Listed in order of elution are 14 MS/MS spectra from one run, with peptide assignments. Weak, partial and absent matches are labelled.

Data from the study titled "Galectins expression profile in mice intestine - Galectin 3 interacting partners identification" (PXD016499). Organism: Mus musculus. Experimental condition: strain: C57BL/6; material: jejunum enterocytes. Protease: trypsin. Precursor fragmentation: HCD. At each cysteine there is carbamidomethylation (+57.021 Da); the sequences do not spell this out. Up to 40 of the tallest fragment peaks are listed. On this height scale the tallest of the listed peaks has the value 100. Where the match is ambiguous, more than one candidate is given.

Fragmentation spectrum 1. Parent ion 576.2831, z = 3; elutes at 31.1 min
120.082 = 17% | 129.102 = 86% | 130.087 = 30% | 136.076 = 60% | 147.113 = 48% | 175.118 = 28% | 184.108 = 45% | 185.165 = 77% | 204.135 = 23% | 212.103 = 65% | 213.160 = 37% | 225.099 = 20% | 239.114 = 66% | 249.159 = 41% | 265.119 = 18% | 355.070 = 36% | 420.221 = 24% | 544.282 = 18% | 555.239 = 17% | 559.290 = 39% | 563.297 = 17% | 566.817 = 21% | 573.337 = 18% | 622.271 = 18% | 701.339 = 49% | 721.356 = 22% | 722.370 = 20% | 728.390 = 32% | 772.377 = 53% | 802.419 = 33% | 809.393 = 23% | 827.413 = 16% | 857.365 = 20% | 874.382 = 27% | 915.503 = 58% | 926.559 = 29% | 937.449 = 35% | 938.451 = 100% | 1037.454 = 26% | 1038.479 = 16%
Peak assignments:
y1 +K	147.11
y7	701.34
y8 +A	772.38
b2 +[Delta:H(2)C(2)]-NA	212.10
b5 +IHT	563.30
y1-H2O	129.10
y1-NH3	130.09
b7-H2O	809.39
b8-H2O	937.45
a2	184.11
imm(Y)	136.08
What it could be:
#1 [Delta:H(2)C(2)]-NAIHTYTQAGSHMAAK 40%

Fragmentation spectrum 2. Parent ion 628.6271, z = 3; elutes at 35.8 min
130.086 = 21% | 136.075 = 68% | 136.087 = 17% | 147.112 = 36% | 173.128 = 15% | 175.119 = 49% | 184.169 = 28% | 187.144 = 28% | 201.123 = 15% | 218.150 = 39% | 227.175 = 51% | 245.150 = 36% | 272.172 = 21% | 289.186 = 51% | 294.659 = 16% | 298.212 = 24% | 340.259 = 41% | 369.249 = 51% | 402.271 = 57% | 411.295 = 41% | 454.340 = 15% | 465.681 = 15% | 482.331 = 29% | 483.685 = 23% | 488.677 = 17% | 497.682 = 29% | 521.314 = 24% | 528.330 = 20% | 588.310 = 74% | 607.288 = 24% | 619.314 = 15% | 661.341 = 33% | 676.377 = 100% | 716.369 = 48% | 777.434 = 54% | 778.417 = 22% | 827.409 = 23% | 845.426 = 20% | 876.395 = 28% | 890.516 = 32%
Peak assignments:
y1 +R	175.12
y6	676.38
y7 +T	777.43
y8 +L	890.52
b8 2+	497.68
b8-H2O 2+	488.68
a1	136.09
p-CH4SO 3+	607.29
imm(Y)	136.08
What it could be:
#1 [Delta:H(2)C(2)]-HNNCM[Oxidation]ASHLTPAVYAR 30%

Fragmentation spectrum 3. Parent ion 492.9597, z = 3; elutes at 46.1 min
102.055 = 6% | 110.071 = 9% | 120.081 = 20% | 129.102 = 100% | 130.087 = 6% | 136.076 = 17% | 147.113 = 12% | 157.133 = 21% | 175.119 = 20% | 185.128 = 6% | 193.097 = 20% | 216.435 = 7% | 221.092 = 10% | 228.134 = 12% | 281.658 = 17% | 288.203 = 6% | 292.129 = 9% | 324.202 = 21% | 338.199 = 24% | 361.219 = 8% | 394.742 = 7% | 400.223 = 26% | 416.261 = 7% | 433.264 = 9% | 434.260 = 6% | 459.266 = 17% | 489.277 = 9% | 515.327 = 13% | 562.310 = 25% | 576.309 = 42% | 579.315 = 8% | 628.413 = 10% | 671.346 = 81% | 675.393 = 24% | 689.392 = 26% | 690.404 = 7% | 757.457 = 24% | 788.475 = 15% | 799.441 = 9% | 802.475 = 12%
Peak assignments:
y1 +R	175.12
y3 +SV	361.22
y4 +Q	489.28
y5 +S	576.31
y6 +L	689.39
y7 +L	802.48
b3 +[Delta:H(2)C(2)]-LRH	433.26
b4 +E	562.31
b4 2+	281.66
b5 +I	675.39
b5 2+	338.20
b6 +L	788.48
b6 2+	394.74
imm(E)	102.06
imm(H)	110.07
What it could be:
#1 [Delta:H(2)C(2)]-LRHEILLSQSVR 80%

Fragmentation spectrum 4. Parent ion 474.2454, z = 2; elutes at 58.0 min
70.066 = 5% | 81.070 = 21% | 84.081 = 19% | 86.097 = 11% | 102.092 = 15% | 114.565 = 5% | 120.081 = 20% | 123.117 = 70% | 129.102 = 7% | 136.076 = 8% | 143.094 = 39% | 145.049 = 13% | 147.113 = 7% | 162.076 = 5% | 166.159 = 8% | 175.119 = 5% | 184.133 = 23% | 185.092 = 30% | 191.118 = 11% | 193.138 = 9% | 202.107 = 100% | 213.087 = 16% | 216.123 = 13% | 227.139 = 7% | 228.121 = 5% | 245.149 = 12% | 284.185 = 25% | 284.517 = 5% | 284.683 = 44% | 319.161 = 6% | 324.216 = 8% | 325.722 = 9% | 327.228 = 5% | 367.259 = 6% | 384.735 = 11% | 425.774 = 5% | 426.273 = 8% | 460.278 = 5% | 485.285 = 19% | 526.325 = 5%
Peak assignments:
y1 +K	147.11
y4 +ALE	460.28
b2 +[Delta:H(2)C(2)]-DA	213.09
y1-H2O	129.10
a2	185.09
imm(K-NH3)	84.08
imm(L/I)	86.10
imm(F)	120.08
What it could be:
#1 [Delta:H(2)C(2)]-DAFQALEK 35%

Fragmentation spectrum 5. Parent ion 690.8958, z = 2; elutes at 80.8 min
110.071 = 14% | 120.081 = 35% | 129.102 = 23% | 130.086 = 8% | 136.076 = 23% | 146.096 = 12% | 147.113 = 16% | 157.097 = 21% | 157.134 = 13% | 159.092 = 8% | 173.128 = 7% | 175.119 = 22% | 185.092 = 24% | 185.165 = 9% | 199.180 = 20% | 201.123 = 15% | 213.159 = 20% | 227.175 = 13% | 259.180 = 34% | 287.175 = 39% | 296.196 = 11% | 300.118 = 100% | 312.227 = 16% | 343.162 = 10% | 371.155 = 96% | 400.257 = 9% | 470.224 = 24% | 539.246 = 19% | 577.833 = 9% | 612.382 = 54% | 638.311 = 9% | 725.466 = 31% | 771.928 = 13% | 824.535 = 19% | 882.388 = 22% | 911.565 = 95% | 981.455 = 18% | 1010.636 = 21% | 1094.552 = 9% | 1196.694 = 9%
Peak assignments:
y1 +R	175.12
y5	612.38
y6 +I	725.47
y7 +V	824.54
y8 +S	911.57
y9 +V	1010.64
y11 +DA	1196.69
b2 +[Delta:H(2)C(2)]-SA	185.09
b3 +D	300.12
b4 +A	371.16
b5 +V	470.22
b6-H2O	539.25
b7-H2O	638.31
a2	157.10
a4	343.16
internal VI-CO	185.17
internal VI	213.16
What it could be:
#1 [Delta:H(2)C(2)]-SADAVSVIPVLQR 85%
Error: -0.2 ppm | Order taken from the database: S1-A2, P9-Q12

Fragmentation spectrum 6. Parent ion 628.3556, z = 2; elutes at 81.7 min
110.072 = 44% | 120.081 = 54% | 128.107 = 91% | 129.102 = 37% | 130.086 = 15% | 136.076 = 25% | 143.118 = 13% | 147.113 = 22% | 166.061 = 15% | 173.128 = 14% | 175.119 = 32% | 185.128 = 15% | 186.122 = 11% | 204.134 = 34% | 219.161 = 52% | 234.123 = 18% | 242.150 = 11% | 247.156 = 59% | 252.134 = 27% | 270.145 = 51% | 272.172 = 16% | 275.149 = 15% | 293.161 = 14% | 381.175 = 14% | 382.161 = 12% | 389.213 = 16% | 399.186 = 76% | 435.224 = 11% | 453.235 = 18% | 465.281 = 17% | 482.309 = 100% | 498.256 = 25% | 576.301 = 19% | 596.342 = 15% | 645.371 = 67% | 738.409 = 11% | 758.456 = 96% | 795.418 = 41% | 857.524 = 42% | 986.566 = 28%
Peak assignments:
y1 +R	175.12
y4 +PPL	482.31
y5 +Y	645.37
y6 +L	758.46
y7 +V	857.52
y8 +E	986.57
b2 +[Acetyl]-LN	270.15
b3 +E	399.19
b4 +V	498.26
y4-NH3	465.28
b2-H2O	252.13
b3-H2O	381.18
b3-NH3	382.16
a1	128.11
a2	242.15
imm(Y)	136.08
What it could be:
#1 [Acetyl]-LNEVLYPPLR 80%

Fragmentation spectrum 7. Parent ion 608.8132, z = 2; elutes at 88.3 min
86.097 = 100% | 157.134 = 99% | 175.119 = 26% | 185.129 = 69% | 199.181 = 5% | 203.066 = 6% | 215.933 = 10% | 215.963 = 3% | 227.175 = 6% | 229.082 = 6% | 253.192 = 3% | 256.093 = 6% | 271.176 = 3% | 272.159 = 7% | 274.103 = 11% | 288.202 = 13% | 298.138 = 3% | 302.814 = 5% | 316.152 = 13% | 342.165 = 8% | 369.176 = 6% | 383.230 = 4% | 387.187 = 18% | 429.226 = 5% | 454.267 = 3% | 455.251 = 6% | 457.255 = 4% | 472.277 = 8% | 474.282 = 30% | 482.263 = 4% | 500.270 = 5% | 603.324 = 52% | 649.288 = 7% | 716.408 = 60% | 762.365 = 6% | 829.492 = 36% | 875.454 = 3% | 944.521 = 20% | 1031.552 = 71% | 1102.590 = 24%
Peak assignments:
y1 +R	175.12
y4 +WCQ	649.29
y5 +L	762.37
y6 +L	875.45
b2 +[Acetyl]-EG	229.08
b3 +L	342.17
b4 +L	455.25
imm(L/I)	86.10
What it could be:
#1 [Acetyl]-EGLLLWCQR 40%

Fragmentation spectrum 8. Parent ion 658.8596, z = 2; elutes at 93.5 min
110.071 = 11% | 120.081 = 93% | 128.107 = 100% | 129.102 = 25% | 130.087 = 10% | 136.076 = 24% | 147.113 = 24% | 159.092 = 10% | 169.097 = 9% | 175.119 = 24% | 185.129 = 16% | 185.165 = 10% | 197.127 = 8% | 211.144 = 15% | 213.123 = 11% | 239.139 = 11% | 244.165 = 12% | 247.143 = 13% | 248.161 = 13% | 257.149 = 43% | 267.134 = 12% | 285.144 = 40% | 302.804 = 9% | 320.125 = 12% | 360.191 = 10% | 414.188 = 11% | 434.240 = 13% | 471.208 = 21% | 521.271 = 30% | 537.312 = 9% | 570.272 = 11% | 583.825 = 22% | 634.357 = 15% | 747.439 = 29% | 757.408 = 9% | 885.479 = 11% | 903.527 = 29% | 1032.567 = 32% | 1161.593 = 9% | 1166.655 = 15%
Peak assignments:
y1 +K	147.11
y2 +T	248.16
y3 +W	434.24
y4 +S	521.27
y5 +L	634.36
y6 +L	747.44
y8 +GV	903.53
y9 +E	1032.57
b2 +[Acetyl]-LE	285.14
b3 +E	414.19
b4 +G	471.21
b5 +V	570.27
y1-H2O	129.10
y1-NH3	130.09
b2-H2O	267.13
a1	128.11
a2	257.15
imm(W)	159.09
What it could be:
#1 [Acetyl]-LEEGVLLSWTK 85%
Chemical formula: C61H97N13O19 | Error: +1.7 ppm | Order taken from the database: L1-E2

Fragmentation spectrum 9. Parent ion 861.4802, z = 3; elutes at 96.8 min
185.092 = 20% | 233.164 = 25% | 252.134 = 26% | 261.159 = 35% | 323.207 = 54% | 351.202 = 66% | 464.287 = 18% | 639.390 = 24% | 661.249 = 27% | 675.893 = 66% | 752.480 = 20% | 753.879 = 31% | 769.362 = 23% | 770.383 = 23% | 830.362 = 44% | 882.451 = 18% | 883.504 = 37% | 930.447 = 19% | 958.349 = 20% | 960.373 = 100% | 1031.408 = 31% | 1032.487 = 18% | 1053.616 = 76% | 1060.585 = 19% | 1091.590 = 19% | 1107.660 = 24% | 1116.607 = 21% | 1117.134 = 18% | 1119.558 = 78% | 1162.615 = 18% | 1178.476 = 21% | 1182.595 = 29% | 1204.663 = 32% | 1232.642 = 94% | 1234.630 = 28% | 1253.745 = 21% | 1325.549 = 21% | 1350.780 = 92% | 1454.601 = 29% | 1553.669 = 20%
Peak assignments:
y5	639.39
y7 +ML	883.50
y9 +GI	1053.62
y12 +PSI	1350.78
y12 2+	675.89
y21 2+	1116.61
b3 +[Delta:H(2)C(2)]-AGP	252.13
b4 +V	351.20
b5 +L	464.29
b12	1119.56
b13 +I	1232.64
a4	323.21
internal PS	185.09
What it could be:
#1 [Delta:H(2)C(2)]-AGPVLSVSHGMGIPSIGIMLHELIK 35%

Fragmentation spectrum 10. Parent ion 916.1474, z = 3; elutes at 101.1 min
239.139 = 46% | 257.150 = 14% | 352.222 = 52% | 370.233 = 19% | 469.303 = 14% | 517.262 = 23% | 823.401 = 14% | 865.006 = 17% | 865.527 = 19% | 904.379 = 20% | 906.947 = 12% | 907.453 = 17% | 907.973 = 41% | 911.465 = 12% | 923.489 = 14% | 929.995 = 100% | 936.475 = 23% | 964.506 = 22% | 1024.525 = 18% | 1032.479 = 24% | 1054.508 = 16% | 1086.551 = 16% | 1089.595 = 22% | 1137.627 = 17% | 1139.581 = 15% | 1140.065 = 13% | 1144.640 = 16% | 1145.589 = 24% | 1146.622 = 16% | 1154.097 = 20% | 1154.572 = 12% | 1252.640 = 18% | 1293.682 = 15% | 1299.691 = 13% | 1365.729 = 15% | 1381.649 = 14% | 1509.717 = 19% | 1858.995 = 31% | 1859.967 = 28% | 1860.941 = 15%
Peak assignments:
y8	923.49
y9 +T	1024.53
y10 +L	1137.63
y12 +LD	1365.73
y17	1859.00
y17 2+	930.00
b2 +[Acetyl]-LT	257.15
b3 +L	370.23
b4 +V	469.30
b11	1139.58
b12 +L	1252.64
b2-H2O	239.14
b3-H2O	352.22
What it could be:
#1 [Acetyl]-LTLVCSTAPGPLELDLTGDLESFKK 40%

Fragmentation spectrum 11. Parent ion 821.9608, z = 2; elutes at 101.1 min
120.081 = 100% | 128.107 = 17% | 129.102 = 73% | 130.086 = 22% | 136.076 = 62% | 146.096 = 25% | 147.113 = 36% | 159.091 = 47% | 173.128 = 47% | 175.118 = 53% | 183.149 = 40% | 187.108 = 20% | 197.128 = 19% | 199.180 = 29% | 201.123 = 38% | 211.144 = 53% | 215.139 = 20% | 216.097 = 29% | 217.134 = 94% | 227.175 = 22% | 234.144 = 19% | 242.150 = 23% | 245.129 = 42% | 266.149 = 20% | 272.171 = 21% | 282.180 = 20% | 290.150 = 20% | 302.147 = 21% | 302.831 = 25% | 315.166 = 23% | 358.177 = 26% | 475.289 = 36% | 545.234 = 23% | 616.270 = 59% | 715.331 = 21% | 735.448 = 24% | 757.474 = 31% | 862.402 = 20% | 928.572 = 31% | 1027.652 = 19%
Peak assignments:
y1 +K	147.11
y4 +SLQ	475.29
y8	928.57
y9 +V	1027.65
b2 +[Delta:H(2)C(2)]-AF	245.13
b3 +G	302.15
b5 +EN	545.23
b6 +A	616.27
b7 +V	715.33
y1-H2O	129.10
y1-NH3	130.09
a2	217.13
imm(F)	120.08
What it could be:
#1 [Delta:H(2)C(2)]-AFGENAVVQLISLQK 90%
Error: -1.2 ppm | Order taken from the database: A1-F2, E4-N5, V8-I11, S12-Q14

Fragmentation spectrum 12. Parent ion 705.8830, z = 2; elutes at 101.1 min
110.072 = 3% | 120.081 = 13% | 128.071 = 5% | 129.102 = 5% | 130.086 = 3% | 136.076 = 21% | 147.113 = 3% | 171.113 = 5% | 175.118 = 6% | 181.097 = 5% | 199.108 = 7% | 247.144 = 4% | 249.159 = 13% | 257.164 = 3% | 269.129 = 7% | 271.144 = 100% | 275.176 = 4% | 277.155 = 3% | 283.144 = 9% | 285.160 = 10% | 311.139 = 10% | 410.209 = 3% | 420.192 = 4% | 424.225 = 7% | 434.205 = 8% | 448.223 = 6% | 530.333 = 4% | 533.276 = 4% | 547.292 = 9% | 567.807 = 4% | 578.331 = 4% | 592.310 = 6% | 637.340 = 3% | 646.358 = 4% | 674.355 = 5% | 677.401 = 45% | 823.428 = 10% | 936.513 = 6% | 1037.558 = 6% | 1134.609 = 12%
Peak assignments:
y1 +R	175.12
y4 +W[Oxidation]LF	637.34
y5 +W	823.43
y6 +I	936.51
y7 +T	1037.56
y8 +P	1134.61
y8 2+	567.81
b2 +IY	277.16
a2	249.16
imm(F)	120.08
imm(Y)	136.08
What it could be:
#1 IYPTIWW[Oxidation]LFR 65%
#2 IYPTIW[Oxidation]WLFR 10%

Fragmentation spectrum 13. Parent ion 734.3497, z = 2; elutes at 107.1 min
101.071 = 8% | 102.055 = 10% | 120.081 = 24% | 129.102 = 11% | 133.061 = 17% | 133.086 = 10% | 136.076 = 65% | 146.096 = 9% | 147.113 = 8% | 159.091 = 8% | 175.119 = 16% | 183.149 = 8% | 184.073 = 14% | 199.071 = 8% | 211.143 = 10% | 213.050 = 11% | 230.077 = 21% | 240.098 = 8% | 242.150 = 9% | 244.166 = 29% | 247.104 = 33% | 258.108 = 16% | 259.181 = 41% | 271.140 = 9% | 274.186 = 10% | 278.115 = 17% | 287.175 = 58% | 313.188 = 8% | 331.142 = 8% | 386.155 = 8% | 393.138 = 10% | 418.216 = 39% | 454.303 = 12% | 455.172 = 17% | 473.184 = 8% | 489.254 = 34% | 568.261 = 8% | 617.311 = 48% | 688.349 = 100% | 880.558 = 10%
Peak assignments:
y1 +N	133.06
y2 +N	247.10
b2 +[Delta:H(2)C(2)]-LF	287.18
b3 +M	418.22
b4 +A	489.25
b5 +Q	617.31
b6 +A	688.35
y2-NH3	230.08
y3-NH3	393.14
a2	259.18
internal QE-H2O	240.10
internal LQ	242.15
internal QE	258.11
internal AQA	271.14
internal YN	278.12
internal QAL	313.19
internal MAQ	331.14
imm(Q)	101.07
imm(E)	102.06
imm(F)	120.08
imm(Y)	136.08
What it could be:
#1 [Delta:H(2)C(2)]-LFMAQALQEYNN 90%
Error: -1.1 ppm | Order taken from the database: L1-F2, L7-Y10

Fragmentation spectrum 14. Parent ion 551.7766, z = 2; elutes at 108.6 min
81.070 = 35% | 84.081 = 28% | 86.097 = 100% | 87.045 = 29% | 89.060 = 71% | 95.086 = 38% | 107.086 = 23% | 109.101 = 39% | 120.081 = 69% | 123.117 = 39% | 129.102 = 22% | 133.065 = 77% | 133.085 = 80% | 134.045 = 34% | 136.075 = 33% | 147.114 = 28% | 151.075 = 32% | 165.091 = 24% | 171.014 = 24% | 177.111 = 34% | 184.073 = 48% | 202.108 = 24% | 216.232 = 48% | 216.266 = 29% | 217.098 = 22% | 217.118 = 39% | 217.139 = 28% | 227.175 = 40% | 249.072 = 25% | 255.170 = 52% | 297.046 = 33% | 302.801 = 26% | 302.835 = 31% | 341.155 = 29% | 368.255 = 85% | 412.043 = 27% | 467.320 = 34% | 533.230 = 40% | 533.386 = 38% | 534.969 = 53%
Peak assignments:
y1 +D	134.05
y2 +D	249.07
b2 +[Acetyl]-VL	255.17
b3 +L	368.26
b4 +V	467.32
a2	227.18
imm(L/I)	86.10
What it could be:
#1 [Acetyl]-VLLVLCGGDD 80%